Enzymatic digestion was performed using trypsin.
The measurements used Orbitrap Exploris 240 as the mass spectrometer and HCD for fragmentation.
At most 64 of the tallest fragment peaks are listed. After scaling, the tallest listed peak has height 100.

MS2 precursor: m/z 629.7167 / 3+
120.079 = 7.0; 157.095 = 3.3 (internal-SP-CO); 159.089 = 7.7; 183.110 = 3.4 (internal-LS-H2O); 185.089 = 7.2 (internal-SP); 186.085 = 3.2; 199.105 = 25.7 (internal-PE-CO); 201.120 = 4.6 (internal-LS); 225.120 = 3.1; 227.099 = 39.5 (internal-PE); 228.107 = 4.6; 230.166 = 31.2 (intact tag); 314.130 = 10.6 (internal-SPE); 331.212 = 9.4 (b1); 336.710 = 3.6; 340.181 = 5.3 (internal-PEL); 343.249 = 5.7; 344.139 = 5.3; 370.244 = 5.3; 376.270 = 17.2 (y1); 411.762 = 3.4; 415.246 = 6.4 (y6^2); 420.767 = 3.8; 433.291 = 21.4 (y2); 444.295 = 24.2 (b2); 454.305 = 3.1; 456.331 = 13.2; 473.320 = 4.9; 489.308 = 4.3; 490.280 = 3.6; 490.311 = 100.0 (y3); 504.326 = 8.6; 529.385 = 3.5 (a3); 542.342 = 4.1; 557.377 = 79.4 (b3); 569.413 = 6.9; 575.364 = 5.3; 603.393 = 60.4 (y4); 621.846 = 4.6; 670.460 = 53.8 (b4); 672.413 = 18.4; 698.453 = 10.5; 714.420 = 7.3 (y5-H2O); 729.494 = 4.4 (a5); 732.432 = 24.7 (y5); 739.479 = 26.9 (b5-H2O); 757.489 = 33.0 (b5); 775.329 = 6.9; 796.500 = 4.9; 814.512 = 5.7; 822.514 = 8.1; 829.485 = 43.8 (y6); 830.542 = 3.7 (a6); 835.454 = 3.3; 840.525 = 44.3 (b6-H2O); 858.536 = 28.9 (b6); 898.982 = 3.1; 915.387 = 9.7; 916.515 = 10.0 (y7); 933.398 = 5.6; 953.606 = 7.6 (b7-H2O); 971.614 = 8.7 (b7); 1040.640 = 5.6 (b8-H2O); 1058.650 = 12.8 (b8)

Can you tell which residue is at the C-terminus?
K, that is, lysine.

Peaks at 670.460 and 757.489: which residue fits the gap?
Gap 87.029: serine (S), residue mass 87.032.

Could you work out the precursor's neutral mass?
Computed: 1886.128 Da. Method: (m/z − 1.00728) × 3.

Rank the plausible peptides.
[+229.1629]-TLLLSTLSPELGGK[+229.1629]
Confidence in the match: 99%

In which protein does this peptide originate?
Myelin-associated glycoprotein (Mag, P20917), residues 101 to 114.

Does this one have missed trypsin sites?
No, none.